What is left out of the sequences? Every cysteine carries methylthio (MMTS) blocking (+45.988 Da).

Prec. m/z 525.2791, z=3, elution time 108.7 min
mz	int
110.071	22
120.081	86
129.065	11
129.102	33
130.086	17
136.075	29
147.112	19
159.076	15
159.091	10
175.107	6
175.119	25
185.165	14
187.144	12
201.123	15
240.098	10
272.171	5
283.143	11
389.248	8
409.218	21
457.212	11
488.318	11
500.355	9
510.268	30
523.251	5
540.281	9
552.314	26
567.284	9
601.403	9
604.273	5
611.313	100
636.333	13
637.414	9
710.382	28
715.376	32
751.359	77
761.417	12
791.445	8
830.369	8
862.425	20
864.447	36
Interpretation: KGYSSIDIVTTSFR [99%]
Mods: none; Monoisotopic mass: 1572.8148 Da; Bonds covered: 8 of 13; Taxon: Saccharomyces cerevisiae; Neutral mass: 1572.815 Da; Residues whose order the peaks leave open: K1-S5, S12-F13
Labelled peaks:
  120.08 F immonium
  136.08 Y immonium
  175.12 y1
  201.12 internal SI
  409.22 y3
  510.27 y4
  523.25 b5
  611.31 y5
  636.33 b6
  710.38 y6
  751.36 b7
  864.45 b8

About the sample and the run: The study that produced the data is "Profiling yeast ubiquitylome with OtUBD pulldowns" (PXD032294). Sampled organism(s): Saccharomyces cerevisiae. Experimental condition: material: whole cell lysate, affinity pulldown eluate; medium: YPD; time: mid-exponential phase. The digesting enzyme was trypsin. What were the spectra measured on? Q Exactive.